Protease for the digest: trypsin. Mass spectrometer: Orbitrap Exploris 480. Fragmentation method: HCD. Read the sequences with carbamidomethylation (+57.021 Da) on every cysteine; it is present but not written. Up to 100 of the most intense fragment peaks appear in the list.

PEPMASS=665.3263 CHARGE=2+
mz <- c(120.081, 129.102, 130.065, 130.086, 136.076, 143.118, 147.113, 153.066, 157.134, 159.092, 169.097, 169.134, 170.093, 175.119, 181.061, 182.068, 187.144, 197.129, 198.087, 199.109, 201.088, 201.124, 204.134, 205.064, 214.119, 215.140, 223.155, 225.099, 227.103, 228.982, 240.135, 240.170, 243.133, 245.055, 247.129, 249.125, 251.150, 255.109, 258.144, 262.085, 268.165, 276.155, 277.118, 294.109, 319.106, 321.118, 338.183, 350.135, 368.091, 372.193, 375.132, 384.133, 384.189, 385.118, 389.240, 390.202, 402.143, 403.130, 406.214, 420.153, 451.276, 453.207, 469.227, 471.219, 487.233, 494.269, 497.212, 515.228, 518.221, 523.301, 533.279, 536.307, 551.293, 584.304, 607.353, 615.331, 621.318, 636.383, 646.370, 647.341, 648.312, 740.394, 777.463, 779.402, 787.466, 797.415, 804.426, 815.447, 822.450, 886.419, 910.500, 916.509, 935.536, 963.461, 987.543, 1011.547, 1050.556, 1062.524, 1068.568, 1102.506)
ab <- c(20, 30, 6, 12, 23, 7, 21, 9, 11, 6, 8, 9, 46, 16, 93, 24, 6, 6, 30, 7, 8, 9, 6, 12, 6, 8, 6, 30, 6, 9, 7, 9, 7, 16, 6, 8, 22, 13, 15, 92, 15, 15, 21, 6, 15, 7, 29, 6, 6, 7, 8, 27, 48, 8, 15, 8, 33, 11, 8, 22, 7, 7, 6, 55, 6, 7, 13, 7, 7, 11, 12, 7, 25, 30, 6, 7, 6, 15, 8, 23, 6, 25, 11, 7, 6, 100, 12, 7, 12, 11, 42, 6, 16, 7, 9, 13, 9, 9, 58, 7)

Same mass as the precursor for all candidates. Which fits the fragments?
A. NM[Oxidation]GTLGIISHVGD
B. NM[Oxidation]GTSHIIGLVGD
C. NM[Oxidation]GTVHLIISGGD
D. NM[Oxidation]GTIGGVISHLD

Candidate D.

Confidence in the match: near certain
Marked peaks:
198.087: b2-CH4SO
214.119: internal GGV
247.129: y2
255.109: b3-CH4SO
262.085: b2
319.106: b3
338.183: internal ISH
384.189: y3
390.202: y8-H2O++
402.143: b4-H2O
403.130: b4-NH3
420.153: b4
453.207: y4-H2O
471.219: y4
515.228: b5-H2O
584.304: y5
740.394: y7
779.402: y8-H2O
797.415: y8
910.500: y9
1011.547: y10
1050.556: y11-H2O
1068.568: y11